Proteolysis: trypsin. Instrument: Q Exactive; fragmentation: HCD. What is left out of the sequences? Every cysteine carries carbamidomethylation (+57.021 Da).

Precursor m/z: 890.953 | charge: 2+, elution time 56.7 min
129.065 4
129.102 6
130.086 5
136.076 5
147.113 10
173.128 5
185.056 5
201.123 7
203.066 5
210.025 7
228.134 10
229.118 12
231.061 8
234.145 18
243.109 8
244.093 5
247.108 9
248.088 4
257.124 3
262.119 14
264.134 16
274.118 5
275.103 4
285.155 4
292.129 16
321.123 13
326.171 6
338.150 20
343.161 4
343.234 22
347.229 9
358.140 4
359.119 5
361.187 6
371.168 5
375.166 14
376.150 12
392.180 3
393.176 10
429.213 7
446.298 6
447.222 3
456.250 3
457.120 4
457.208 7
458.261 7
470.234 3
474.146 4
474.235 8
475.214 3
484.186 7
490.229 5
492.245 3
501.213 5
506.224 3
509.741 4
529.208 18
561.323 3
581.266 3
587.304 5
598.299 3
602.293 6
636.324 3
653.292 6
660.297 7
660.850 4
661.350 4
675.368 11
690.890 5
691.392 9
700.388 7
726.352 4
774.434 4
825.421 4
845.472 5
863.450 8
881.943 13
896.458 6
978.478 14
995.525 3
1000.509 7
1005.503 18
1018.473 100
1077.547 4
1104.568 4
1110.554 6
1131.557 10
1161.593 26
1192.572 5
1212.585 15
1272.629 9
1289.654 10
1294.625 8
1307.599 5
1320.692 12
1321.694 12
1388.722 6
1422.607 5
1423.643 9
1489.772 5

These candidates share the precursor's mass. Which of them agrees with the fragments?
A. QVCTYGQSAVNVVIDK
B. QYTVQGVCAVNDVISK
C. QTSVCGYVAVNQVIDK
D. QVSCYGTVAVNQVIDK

QYTVQGVCAVNDVISK, labeled B.

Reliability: almost certain
Annotation: 129.102 -> y1-H2O, 130.086 -> y1-NH3, 136.076 -> immonium Y, 147.113 -> y1, 234.145 -> y2, 264.134 -> a2, 274.118 -> b2-H2O, 275.103 -> b2-NH3, 285.155 -> internal VQG, 292.129 -> b2, 347.229 -> y3, 375.166 -> b3-H2O, 376.150 -> b3-NH3, 393.176 -> b3, 446.298 -> y4, 474.235 -> b4-H2O, 475.214 -> b4-NH3, 492.245 -> b4, 561.323 -> y5, 602.293 -> b5-H2O, 636.324 -> y12-H2O++, 660.297 -> b6-NH3, 675.368 -> y6, 774.434 -> y7, 845.472 -> y8, 881.943 -> precursor-H2O++, 1005.503 -> y9, 1104.568 -> y10, 1161.593 -> y11, 1272.629 -> y12-NH3, 1289.654 -> y12, 1388.722 -> y13, 1489.772 -> y14